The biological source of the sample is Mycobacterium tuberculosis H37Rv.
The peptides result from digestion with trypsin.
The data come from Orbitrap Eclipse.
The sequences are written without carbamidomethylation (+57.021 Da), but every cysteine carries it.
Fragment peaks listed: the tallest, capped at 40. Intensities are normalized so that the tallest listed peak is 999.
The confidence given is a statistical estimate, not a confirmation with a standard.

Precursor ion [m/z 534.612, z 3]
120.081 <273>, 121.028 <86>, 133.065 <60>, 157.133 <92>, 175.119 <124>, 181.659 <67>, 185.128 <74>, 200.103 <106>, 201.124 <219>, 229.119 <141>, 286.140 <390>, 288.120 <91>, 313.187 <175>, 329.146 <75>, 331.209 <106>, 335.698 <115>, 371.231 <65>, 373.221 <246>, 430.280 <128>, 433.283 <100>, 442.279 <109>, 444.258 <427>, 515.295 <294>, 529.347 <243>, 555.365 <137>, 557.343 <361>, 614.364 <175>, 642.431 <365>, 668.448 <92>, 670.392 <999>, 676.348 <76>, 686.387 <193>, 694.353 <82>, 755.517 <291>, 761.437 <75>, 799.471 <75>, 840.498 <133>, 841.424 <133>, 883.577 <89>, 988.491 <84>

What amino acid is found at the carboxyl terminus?
That is arginine (R).

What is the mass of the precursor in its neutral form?
1600.814 Da, the result of (m/z minus 1.00728) times 3.

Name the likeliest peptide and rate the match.
AQEIMTELEIAPTR, high, 99%

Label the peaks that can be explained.
175.119 → y(1) +R
373.221 → y(3) +PT
444.258 → y(4) +A
557.343 → y(5) +I
686.387 → y(6) +E
799.471 → y(7) +L
200.103 → b(2) +AQ
329.146 → b(3) +E
Probable second peptide in the scan: HIAGVDTFFVATAPR (3+, m/z 534.62): y(5) 515.295, y(6) 614.364, b(7) 694.353, y(7) 761.437, b(8) 841.424, b(9) 988.491